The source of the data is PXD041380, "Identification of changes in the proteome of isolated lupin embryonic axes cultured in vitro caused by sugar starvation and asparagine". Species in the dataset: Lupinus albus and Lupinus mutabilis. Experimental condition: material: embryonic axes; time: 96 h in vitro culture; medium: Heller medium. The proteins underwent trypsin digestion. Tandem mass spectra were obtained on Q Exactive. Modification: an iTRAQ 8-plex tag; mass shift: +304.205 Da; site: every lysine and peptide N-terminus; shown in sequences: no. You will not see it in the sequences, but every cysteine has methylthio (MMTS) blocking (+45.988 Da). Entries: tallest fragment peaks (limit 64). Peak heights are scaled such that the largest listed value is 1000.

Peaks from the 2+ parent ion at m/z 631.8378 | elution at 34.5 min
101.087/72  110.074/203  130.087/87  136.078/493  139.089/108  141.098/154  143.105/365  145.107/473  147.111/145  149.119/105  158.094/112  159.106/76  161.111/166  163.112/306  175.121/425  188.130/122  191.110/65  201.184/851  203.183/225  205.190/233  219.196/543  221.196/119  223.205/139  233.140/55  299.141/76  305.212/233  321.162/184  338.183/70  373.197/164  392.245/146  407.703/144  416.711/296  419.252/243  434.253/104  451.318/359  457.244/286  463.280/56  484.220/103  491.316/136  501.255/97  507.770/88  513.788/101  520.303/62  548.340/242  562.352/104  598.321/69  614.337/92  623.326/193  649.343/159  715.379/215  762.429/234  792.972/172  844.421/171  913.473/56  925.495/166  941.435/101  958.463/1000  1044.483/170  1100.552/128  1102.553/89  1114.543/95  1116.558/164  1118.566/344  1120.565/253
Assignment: NETLYYR
Estimated confidence: 99%
Share of listed intensity explained: 25% | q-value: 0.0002 | Precursor neutral mass: 1261.661 Da
Fragment ions: 175.121 is y1 +R | 338.183 is y2 +Y | 501.255 is y3 +Y | 614.337 is y4 +L | 715.379 is y5 +T | 844.421 is y6 +E | 419.252 is b1 +N | 649.343 is b3 +ET | 762.429 is b4 +L | 925.495 is b5 +Y | 158.094 is y1-NH3 | 321.162 is y2-NH3 | 484.220 is y3-NH3 | 520.303 is a2 | 623.326 is prec-NH3(2+) | 136.078 is imm Y | 305.212 is whole tag